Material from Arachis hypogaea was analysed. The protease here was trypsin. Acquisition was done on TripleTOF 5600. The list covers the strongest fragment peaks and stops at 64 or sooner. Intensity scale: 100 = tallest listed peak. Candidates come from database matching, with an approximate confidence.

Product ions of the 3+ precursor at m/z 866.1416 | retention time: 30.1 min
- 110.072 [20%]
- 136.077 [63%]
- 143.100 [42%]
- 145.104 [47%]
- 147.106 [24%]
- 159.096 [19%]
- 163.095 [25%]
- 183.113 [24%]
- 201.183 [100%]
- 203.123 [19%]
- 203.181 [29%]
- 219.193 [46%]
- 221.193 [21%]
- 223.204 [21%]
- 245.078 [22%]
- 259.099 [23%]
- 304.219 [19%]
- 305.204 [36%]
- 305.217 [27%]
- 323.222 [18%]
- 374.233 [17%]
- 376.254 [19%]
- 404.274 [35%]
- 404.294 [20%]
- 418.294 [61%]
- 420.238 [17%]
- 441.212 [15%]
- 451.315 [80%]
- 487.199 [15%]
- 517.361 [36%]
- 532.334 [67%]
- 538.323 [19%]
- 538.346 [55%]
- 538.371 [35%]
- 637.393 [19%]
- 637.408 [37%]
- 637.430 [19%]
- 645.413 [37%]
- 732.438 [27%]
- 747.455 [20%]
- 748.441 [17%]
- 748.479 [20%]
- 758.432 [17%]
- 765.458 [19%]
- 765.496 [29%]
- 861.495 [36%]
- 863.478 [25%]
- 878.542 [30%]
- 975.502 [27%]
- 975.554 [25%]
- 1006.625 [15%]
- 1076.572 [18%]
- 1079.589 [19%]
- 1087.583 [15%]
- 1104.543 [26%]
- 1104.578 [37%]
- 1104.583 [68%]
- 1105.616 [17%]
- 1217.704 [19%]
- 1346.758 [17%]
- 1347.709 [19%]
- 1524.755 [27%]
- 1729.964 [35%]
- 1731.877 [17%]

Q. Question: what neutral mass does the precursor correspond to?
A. 2595.403 Da = 3 × (m/z − 1.00728).

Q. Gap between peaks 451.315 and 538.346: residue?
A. The match is serine (S): gap 87.031, residue mass 87.032.

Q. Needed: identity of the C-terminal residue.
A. Lysine, i.e. K.

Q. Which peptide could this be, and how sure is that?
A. [iTRAQ8plex]-LNLSENELEDEGAIQVSK[iTRAQ8plex] (confidence 99%)

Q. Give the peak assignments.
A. y1 (451.315); b7 (1104.583); b2 (532.334); b1 (418.294); y2 (538.346); b3 (645.413); y3 (637.408); b5 (861.495); y5 (878.542); b4 (732.438); b6 (975.554); y4-H2O (747.455); y4 (765.458); y4-NH3 (748.441); y4-H2O^2 (374.233); y7 (1006.625); internal ELED (487.199)

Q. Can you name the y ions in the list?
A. y1, y2, y3, y4, y5 and y7.

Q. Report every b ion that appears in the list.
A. b1, b2, b3, b4, b5, b6 and b7.

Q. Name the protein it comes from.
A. WPP domain-containing protein (Ahy_A09g042320, A0A445BFI2), residues 490 to 507.